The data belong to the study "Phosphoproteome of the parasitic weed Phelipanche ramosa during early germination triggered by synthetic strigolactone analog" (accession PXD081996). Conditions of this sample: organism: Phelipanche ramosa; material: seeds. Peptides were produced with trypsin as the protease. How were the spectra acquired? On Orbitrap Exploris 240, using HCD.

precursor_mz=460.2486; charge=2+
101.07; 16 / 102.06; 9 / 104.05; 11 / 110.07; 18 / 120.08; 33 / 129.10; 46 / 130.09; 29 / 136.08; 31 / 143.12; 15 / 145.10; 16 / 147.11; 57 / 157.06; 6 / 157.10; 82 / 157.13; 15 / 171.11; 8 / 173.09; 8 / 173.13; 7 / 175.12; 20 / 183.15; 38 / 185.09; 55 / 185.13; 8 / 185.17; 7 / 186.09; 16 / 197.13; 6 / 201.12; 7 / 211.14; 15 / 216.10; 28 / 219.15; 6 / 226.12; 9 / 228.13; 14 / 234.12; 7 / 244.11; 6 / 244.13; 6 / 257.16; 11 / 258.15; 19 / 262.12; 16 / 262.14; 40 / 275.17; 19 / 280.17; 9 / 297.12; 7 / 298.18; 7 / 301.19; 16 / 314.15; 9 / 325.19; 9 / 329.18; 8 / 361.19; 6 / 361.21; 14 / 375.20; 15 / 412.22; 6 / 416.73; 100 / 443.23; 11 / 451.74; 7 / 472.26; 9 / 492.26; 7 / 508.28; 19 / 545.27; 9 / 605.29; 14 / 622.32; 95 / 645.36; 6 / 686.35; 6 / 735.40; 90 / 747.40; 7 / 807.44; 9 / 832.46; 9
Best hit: SPINFVDK, confident
Mods: none
Chemical formula: C42H66N10O13
Theoretical neutral mass: 918.4811 Da
Matched intensity: 67%
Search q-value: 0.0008
Observed mass: 918.483 Da
Residues whose order the peaks leave open: none
Peak identities: y1 +K at 147.11; y2 +D at 262.14; y3 +V at 361.21; y4 +F at 508.28; y5 +N at 622.32; y6 +I at 735.40; y7 +P at 832.46; y7^2+ at 416.73; b2 +SP at 185.09; b3 +I at 298.18; b4 +N at 412.22; y1-H2O at 129.10; y1-NH3 at 130.09; y2-H2O at 244.13; y5-NH3 at 605.29; b3-H2O at 280.17; a2 at 157.10; prec-NH3^2+ at 451.74; PI-CO internal at 183.15; PI internal at 211.14; IN internal at 228.13; NF-CO internal at 234.12; NF internal at 262.12; PIN internal at 325.19; NFV internal at 361.19; INF internal at 375.20; PINF internal at 472.26; PINFVD internal at 686.35; immonium F at 120.08